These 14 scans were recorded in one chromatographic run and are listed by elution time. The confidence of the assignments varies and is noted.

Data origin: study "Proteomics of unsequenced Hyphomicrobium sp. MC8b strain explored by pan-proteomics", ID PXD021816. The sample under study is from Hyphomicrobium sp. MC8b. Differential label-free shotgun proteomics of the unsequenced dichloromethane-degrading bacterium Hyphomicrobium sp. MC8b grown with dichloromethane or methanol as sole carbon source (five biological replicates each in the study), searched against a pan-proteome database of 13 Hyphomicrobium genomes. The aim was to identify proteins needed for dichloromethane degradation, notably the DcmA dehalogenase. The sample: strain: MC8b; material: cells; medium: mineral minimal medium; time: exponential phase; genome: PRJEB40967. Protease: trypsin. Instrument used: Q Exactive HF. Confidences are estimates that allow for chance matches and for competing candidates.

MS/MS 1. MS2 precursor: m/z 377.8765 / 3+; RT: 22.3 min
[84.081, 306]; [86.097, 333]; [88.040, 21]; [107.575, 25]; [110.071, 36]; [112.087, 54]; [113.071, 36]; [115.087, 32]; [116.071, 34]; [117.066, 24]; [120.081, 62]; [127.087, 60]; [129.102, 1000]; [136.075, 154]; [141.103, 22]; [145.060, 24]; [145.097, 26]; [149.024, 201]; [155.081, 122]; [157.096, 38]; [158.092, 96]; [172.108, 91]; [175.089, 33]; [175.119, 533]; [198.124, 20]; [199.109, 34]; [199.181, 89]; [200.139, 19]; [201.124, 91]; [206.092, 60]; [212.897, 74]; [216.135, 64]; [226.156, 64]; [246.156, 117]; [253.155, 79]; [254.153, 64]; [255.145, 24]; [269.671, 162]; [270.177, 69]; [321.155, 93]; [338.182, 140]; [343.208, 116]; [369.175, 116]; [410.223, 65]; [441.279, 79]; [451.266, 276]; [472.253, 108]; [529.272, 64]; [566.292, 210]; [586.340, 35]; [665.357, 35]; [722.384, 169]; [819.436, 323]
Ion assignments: {"175.119": "y1 +R", "338.182": "y2 +Y", "451.266": "y3 +I", "566.292": "y4 +D", "665.357": "y5 +V", "722.384": "y6 +G", "819.436": "y7 +P", "410.223": "y7²⁺", "157.096": "b3²⁺ +PSK", "158.092": "y1-NH3", "321.155": "y2-NH3", "369.175": "int(PGVD)", "84.081": "imm. K-NH3", "86.097": "imm. L/I", "88.040": "imm. D", "112.087": "imm. R-NH3", "136.075": "imm. Y"}
Best candidate: PSKPGVDIYR
Reliability: 98%
Mods: none
Molecular formula: C51H82N14O15
Bonds covered: 7 of 9

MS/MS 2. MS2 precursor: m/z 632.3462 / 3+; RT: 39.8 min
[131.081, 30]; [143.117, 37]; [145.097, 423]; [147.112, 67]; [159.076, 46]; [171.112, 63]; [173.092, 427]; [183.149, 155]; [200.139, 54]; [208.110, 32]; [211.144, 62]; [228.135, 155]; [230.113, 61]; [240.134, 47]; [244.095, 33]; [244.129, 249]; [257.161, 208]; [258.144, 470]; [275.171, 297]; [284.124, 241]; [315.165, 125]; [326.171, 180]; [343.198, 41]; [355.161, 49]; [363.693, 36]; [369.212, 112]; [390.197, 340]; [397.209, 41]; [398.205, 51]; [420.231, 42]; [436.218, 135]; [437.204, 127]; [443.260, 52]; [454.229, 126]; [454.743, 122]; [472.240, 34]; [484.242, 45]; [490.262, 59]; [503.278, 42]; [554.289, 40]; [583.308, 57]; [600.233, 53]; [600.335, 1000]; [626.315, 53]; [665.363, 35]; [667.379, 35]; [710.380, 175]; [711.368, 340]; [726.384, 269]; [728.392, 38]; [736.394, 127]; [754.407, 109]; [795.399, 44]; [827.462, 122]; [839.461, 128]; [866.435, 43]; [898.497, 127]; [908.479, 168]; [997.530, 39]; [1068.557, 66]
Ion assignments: no ion series assigned
Best candidate: unassigned

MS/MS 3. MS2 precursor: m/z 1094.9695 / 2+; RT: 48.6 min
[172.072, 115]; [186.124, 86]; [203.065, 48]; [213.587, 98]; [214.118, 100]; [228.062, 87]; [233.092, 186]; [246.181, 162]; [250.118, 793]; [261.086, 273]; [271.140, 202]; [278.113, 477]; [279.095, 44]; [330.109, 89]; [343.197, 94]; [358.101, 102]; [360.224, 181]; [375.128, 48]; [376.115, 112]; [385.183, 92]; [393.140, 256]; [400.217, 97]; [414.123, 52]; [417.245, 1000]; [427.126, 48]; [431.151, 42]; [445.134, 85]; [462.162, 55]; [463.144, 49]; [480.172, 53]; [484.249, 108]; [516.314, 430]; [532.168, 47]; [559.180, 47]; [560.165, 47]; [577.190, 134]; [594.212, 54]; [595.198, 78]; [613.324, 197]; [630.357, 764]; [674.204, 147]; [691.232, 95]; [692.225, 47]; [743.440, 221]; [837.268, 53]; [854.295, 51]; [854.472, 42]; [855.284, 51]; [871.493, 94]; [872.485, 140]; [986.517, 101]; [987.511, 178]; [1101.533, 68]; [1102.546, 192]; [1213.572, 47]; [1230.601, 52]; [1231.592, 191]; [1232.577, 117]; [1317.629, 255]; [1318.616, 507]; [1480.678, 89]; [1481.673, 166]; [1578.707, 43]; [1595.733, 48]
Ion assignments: {"246.181": "y2 +VK", "360.224": "y3 +N", "417.245": "y4 +G", "516.314": "y5 +V", "630.357": "y6 +N", "743.440": "y7 +I", "872.485": "y8 +Q(deam)", "987.511": "y9 +D", "1102.546": "y10 +D", "1318.616": "y12 +SE", "1481.673": "y13 +Y", "278.113": "b2 +NY", "393.140": "b3 +D", "480.172": "b4 +S", "594.212": "b5 +N", "343.197": "y3-NH3", "400.217": "y4-NH3", "613.324": "y6-NH3", "1213.572": "y11-H2O", "261.086": "b2-NH3", "375.128": "b3-H2O", "376.115": "b3-NH3", "462.162": "b4-H2O", "463.144": "b4-NH3", "577.190": "b5-NH3", "691.232": "b6-NH3", "854.295": "b7-NH3", "250.118": "a2", "172.072": "int(GN)", "186.124": "int(NV-CO)", "203.065": "int(DS)", "214.118": "int(NV)", "271.140": "int(NVG)", "279.095": "int(YD)", "385.183": "int(NVGN)", "431.151": "int(DSNN)"}
Best candidate: NYDSNNYSEDDQ(deam)INVGNVK
Reliability: 98%
Mods: deamidation on Q12
Molecular formula: C90H133N25O39
Bonds covered: 15 of 18

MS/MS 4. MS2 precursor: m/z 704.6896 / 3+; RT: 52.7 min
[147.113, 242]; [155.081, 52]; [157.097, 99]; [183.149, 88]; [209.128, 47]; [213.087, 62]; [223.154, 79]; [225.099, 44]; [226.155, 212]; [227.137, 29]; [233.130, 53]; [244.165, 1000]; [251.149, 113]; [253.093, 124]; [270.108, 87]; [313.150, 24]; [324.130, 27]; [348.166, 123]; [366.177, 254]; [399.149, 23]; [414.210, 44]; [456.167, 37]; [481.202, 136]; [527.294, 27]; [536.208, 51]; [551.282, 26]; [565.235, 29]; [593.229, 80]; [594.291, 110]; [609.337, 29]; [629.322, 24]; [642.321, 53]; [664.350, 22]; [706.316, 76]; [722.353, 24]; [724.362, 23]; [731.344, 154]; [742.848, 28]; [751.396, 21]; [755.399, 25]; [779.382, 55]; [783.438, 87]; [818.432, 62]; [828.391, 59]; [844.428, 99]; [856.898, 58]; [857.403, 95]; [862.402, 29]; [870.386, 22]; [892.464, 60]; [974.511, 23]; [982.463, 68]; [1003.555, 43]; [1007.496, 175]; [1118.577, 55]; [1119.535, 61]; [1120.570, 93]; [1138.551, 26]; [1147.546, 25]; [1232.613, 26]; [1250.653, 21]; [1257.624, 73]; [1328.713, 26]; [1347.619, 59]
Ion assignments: no ion series assigned
Best candidate: unknown

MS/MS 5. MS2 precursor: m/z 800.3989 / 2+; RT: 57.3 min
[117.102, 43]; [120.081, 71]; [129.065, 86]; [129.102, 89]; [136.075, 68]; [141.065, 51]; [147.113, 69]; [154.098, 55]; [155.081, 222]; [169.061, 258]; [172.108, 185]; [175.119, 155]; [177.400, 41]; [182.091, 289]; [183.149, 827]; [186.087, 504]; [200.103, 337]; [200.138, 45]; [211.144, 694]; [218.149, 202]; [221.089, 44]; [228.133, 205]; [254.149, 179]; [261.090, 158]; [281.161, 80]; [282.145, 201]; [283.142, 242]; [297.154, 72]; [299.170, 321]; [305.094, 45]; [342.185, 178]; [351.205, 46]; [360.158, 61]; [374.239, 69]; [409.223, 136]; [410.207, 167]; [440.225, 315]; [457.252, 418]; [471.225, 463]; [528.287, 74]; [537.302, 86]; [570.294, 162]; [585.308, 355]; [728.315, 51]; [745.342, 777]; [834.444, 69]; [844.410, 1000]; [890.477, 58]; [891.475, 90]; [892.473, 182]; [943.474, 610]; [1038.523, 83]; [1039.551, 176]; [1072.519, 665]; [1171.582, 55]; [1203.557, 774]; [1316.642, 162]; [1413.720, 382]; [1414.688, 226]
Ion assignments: {"175.119": "y1 +R", "457.252": "y4 +PNA", "528.287": "y5 +A", "585.308": "y6 +G", "745.342": "y7 +C(cam)", "844.410": "y8 +V", "943.474": "y9 +V", "1072.519": "y10 +E", "1203.557": "y11 +M", "1316.642": "y12 +L", "186.087": "b2 +GQ", "283.142": "b3 +P", "342.185": "y3-H2O", "440.225": "y4-NH3", "728.315": "y7-NH3", "169.061": "b2-NH3", "129.065": "int(GA)", "183.149": "int(PL-CO)", "211.144": "int(PL)", "261.090": "int(ME)", "360.158": "int(MEV)", "471.225": "int(PLME)", "570.294": "int(PLMEV)"}
Best candidate: GQPLMEVVC(cam)GAPNAR selected as M+1
Reliability: 99%
Mods: carbamidomethylation on C9
Molecular formula: C66H111N21O21S2
Bonds covered: 11 of 14

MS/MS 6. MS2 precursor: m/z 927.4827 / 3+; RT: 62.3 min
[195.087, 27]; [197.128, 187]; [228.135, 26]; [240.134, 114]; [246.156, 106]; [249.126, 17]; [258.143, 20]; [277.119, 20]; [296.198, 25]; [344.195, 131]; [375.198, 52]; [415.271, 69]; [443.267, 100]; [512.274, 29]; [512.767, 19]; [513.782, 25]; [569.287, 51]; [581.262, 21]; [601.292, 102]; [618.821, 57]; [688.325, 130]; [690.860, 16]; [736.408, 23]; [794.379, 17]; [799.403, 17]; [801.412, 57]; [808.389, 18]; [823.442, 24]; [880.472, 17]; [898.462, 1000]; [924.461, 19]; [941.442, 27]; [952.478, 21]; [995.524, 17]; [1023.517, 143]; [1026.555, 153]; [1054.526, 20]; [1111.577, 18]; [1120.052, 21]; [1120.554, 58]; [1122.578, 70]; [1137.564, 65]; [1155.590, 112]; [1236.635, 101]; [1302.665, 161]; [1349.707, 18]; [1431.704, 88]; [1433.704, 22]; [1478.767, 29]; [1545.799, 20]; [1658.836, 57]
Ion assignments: no ion series assigned
Best candidate: none found

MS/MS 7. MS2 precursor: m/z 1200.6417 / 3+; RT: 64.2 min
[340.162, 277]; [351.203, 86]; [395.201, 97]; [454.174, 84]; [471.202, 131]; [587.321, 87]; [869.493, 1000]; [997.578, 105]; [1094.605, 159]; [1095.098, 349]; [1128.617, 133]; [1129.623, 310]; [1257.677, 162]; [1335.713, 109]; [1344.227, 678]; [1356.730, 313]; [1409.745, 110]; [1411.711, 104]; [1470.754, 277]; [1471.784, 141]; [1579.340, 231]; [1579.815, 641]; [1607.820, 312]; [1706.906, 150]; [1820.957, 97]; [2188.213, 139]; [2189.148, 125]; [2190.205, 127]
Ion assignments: {"587.321": "y6", "869.493": "y9 +PGK", "997.578": "y10 +K", "1128.617": "y11 +M", "1257.677": "y12 +E", "1356.730": "y13 +V", "1607.820": "y15 +HN", "1706.906": "y16 +V", "2188.213": "y21", "1094.605": "y21²⁺", "1344.227": "y26²⁺", "1409.745": "y27²⁺ +M", "1579.340": "y31²⁺", "1411.711": "b14", "1335.713": "y26-NH3²⁺", "340.162": "int(PGNA)", "471.202": "int(PGNAM)", "1095.098": "y21²⁺ isotope", "1129.623": "y11 isotope"}
Best candidate: VDVKPGNAMPLSAMPIGTIVHNVEMKPGKGGQVAR selected as M+1
Reliability: 85%
Other candidates: anything else, 15%
Mods: none
Molecular formula: C156H264N46O45S3
Bonds covered: 12 of 34

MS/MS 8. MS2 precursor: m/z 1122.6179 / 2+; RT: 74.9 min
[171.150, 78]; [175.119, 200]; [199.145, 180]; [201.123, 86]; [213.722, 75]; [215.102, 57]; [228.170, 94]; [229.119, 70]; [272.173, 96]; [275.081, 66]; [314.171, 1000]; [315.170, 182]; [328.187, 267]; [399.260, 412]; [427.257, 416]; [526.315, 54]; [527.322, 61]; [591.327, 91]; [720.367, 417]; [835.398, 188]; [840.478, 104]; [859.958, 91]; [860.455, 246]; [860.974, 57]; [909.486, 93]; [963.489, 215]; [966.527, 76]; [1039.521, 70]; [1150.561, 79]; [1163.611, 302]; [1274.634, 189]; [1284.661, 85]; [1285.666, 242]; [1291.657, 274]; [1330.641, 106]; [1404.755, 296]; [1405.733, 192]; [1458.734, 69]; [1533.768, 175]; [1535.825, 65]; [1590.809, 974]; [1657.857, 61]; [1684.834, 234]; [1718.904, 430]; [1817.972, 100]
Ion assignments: {"175.119": "y1 +R", "272.173": "y2 +P", "591.327": "y5 +FAT", "720.367": "y6 +E", "835.398": "y7 +D", "963.489": "y8 +K", "199.145": "b2 +VV", "328.187": "b3 +E", "171.150": "a2"}
Best candidate: VVEIVKGELQ(deam)AIKDEFATPR selected as M+1
Reliability: 80%
Other candidates: VVEIVKGELQAIKDEFATPR selected as M+2, 10%
Either deamidation, or the instrument picked a heavier isotope.

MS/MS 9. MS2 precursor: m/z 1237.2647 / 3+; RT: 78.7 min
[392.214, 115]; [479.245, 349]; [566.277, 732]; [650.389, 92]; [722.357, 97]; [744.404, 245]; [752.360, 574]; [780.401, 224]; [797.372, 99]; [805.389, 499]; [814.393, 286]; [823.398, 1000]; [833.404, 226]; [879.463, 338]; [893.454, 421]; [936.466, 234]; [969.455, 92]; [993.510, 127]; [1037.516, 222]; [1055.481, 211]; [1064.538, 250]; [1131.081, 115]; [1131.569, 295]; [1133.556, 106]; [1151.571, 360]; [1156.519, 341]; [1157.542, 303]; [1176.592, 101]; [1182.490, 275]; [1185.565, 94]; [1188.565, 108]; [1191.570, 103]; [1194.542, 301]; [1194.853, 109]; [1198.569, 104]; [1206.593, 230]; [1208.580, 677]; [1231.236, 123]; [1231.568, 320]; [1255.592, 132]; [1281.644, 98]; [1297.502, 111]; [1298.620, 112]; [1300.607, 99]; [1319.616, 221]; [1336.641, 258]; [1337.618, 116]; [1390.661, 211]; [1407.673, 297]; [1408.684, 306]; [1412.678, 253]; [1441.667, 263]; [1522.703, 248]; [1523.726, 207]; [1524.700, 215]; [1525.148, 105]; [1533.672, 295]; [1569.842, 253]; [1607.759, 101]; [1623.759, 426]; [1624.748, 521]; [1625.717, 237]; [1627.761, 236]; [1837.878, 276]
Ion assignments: {"392.214": "y4", "479.245": "y5 +S", "566.277": "y6 +S", "752.360": "y7 +W", "823.398": "y8 +A", "936.466": "y9 +I", "1037.516": "y10 +T", "1208.580": "y12 +GN", "1336.641": "y13 +Q", "1407.673": "y14 +A", "1522.703": "y15 +D", "1623.759": "y16 +T", "1837.878": "y18 +TI", "780.401": "b8", "879.463": "b9 +V", "993.510": "b10 +N", "1064.538": "b11 +A", "1151.571": "b12 +S", "1298.620": "b13 +F", "1412.678": "b14 +N", "1627.761": "b16 +NT", "814.393": "b16²⁺", "805.389": "y8-H2O", "1191.570": "y12-NH3", "1319.616": "y13-NH3", "1390.661": "y14-NH3", "1524.700": "y29-H2O²⁺", "1133.556": "b12-H2O", "1281.644": "b13-NH3", "1231.236": "parent-NH3³⁺", "1231.568": "parent-NH3³⁺ isotope", "1408.684": "y14 isotope"}
Best candidate: NITSGVAHVNASFNNTMITITDAQGNTIAWSSSGTK selected as M+1
Reliability: 80%
Other candidates: anything else, 20%

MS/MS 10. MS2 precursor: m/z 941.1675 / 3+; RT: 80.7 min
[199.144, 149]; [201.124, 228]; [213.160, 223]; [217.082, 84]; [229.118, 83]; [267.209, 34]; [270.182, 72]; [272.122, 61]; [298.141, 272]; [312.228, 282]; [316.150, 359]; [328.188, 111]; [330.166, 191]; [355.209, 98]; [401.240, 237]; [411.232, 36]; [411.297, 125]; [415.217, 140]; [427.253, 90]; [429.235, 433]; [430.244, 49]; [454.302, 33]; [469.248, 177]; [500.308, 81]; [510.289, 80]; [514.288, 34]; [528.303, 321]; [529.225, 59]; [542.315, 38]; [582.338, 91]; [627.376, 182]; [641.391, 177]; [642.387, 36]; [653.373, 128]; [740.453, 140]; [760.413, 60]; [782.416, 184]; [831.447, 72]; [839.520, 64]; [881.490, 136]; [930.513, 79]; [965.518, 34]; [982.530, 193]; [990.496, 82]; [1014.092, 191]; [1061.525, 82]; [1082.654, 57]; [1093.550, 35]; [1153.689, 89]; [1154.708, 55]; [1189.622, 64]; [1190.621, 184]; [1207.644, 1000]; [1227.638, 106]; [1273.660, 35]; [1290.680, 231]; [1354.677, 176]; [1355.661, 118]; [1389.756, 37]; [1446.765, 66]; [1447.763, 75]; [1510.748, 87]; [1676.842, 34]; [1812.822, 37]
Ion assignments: {"355.209": "y3 +HAK", "469.248": "y4 +N", "582.338": "y5 +I", "653.373": "y6 +A", "782.416": "y7 +E", "881.490": "y8 +V", "982.530": "y9 +T", "1207.644": "y11 +PQ", "1354.677": "y12 +M(ox)", "201.124": "b2 +VT", "316.150": "b3 +D", "429.235": "b4 +I", "528.303": "b5 +V", "627.376": "b6 +V", "740.453": "b7 +L", "839.520": "b8 +V", "1189.622": "y11-H2O", "1190.621": "y11-NH3", "1290.680": "y12-CH4SO", "1389.756": "y13-CH4SO", "1446.765": "y14-CH4SO", "298.141": "b3-H2O", "510.289": "b5-H2O", "401.240": "a4", "500.308": "a5", "199.144": "int(VV)", "213.160": "int(IV)", "217.082": "int(TD)", "229.118": "int(DI)", "270.182": "int(VVA)", "272.122": "int(DGV)", "312.228": "int(IVV)", "328.188": "int(DIV)", "330.166": "int(TDI)", "411.297": "int(VVLV)", "427.253": "int(DIVV)", "1447.763": "y14-CH4SO isotope"}
Best candidate: VTDIVVLVVAADDGVM(ox)PQTVEAINHAK selected as M+1
Reliability: 99%
Mods: oxidation on M16
Molecular formula: C123H206N32O41S
Bonds covered: 16 of 26

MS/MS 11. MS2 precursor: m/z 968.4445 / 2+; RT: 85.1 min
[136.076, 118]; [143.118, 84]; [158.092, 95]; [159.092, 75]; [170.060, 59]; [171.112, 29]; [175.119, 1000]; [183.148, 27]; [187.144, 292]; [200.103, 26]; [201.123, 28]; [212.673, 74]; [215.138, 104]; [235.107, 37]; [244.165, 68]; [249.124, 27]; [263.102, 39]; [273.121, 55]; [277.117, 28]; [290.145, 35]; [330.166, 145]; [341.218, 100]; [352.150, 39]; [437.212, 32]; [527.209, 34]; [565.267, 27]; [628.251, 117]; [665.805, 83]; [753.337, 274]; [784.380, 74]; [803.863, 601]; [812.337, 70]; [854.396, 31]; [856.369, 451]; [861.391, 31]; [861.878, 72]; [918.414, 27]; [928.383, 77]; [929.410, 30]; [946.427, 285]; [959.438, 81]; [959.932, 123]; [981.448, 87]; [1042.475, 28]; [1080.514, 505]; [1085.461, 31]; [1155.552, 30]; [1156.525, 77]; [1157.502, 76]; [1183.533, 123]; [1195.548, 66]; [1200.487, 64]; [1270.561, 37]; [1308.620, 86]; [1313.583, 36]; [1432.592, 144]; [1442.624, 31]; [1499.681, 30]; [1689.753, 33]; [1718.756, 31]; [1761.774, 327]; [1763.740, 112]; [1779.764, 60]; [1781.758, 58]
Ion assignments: {"175.119": "y1 +R", "290.145": "y2 +D", "437.212": "y3 +F", "565.267": "y4 +Q", "753.337": "y6 +GM", "981.448": "y8 +VE", "1080.514": "y9 +V", "1195.548": "y10 +D", "1308.620": "y11 +L", "803.863": "y13²⁺ +FE(na)", "861.391": "y14²⁺ +D", "215.138": "b2 +TL", "330.166": "b3 +D", "628.251": "b5 +FE(na)", "856.369": "b7 +LD", "1183.533": "b10 +VVE", "1499.681": "b13 +GMQ", "1761.774": "b15 +FD", "158.092": "y1-NH3", "273.121": "y2-NH3", "1442.624": "y12-NH3", "187.144": "a2", "1155.552": "a10", "959.438": "parent-H2O²⁺", "959.932": "parent-NH3²⁺", "235.107": "int(DF-CO)", "263.102": "int(DF)", "527.209": "int(LDFE(na))"}
Best candidate: TLDFELDVVEGMQFDR + a sodium ion in place of a proton (+21.982 Da) (site open)
Reliability: 90%

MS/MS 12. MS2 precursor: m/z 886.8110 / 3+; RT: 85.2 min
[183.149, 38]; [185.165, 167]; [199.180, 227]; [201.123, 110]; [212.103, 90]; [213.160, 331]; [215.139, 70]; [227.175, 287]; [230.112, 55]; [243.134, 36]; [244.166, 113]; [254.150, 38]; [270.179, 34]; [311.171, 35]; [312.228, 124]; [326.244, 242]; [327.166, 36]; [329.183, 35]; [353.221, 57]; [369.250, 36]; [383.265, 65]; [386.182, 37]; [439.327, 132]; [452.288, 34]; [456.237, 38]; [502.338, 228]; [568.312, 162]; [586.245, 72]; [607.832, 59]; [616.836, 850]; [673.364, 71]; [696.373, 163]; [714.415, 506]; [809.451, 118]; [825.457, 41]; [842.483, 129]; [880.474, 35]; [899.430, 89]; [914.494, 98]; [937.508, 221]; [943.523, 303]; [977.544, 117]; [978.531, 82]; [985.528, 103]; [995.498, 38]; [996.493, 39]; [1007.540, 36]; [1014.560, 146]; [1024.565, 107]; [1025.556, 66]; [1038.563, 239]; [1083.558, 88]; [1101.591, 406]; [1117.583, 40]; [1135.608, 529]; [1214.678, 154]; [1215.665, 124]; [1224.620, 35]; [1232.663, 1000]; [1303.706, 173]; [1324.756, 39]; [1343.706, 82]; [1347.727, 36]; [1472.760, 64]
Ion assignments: no ion series assigned
Best candidate: unassigned

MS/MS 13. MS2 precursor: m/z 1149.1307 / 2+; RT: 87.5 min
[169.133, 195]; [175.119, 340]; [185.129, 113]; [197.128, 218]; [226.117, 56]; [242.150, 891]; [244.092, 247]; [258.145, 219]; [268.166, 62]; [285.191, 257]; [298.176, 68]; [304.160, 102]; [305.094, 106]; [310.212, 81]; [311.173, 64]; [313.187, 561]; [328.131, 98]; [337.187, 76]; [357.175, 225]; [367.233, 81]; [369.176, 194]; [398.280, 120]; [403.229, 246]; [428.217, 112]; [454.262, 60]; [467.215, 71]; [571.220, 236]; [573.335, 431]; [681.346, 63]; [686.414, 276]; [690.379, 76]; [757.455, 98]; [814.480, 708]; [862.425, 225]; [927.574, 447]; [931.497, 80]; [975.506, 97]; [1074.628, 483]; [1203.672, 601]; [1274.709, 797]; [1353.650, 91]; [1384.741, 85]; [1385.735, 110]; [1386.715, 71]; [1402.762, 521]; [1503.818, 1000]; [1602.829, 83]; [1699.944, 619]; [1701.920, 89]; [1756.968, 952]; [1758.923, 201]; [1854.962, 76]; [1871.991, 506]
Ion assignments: no ion series assigned
Best candidate: not identified

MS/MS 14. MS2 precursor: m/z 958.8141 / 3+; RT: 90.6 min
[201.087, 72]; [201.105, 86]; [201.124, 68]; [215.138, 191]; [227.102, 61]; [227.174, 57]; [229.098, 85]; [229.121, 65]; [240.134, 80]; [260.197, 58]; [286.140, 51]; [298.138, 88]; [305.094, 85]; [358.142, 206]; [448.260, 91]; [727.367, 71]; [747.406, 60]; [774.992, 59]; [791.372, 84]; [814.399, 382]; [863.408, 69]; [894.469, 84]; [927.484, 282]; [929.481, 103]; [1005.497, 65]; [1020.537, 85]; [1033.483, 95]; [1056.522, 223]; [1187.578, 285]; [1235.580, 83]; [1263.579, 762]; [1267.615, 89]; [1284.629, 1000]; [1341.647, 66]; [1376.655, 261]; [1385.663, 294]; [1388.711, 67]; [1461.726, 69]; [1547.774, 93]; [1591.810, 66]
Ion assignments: {"727.367": "y5", "814.399": "y6 +S", "927.484": "y7 +I", "1056.522": "y8 +E", "1187.578": "y9 +M", "1284.629": "y10 +P", "1385.663": "y11 +T", "286.140": "b3 +GID", "791.372": "b7", "1033.483": "b9 +LE", "1263.579": "b11 +TE", "1376.655": "b12 +I", "1267.615": "y10-NH3", "1341.647": "b23-H2O²⁺", "1235.580": "a11", "201.105": "int(PM-CO)", "215.138": "int(LT)", "227.174": "int(IL)", "229.098": "int(PM)", "358.142": "int(PME)"}
Best candidate: GIDDYARLETEILTPMEISYE(me)FVR
Reliability: 80%
Other candidates: GIDDYARLETEILTPMEISYEFVR(me), 5%; anything else, 15%
These differ only in where the modification sits.